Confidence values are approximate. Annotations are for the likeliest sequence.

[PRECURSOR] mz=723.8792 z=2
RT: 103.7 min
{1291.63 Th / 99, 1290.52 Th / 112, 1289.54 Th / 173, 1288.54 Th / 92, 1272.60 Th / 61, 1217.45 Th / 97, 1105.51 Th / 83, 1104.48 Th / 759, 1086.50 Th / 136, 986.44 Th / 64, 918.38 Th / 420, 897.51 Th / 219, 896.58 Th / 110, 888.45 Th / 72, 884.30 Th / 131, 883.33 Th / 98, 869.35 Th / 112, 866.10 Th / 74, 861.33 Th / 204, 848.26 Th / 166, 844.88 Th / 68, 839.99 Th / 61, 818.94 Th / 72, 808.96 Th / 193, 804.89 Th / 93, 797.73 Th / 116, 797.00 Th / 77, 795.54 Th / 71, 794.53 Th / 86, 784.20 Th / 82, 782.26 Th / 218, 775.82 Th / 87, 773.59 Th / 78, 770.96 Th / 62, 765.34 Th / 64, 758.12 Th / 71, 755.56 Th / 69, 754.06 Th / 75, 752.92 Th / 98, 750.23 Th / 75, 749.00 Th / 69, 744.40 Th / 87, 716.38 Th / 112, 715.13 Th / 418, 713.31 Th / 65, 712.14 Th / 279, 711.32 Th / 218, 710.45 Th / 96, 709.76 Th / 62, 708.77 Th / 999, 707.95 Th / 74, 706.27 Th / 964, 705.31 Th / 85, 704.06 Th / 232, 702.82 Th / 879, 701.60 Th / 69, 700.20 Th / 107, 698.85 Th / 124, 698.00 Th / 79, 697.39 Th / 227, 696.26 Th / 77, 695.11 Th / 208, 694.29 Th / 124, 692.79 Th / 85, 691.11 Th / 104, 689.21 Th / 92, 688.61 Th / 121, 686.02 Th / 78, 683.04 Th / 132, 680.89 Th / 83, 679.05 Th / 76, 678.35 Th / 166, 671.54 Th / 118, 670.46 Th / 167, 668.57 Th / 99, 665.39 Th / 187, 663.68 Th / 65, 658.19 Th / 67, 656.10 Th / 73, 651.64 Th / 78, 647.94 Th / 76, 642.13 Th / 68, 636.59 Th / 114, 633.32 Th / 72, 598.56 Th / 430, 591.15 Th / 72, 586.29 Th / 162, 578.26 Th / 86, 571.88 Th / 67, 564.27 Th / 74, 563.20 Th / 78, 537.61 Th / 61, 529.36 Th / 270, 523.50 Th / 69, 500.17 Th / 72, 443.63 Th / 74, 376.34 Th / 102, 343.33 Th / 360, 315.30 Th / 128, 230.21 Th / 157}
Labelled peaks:
a1: 315.30
b1: 343.33
b2: 529.36
y4: 578.26
b3: 586.29
b4-H2O: 665.39
precursor-H2O++: 715.13
y7: 861.33
b6: 869.35
y8: 918.38
b8: 1086.50
y9: 1104.48
y9 iso1: 1105.51
b9: 1272.60
Ranking:
1. (tmt)-LWGPVSGC(cam)WR	0.99
Formula: C64[13C]4H100N17[15N]O15S | Calculated mass: 1445.7441 Da | Mass error: -0.2 ppm | Backbone bonds with an ion: 6 of 9 | Protein match: HECT-type E3 ubiquitin transferase (Herc1, E9PZP8) | Residues: 3650-3659 | Species: Mus musculus | Order not shown by the fragments: P4-S6, G7-C8

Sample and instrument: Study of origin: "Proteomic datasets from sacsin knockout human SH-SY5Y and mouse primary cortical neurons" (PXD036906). Material from Mus musculus was analysed. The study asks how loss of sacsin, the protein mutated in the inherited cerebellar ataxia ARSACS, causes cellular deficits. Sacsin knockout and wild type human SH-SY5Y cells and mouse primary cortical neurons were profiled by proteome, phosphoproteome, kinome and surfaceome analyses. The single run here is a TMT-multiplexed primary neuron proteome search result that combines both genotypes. The enzyme used for digestion was trypsin. Fragmentation technique: CID. MS2 resolution: low (0.5 m/z tolerance).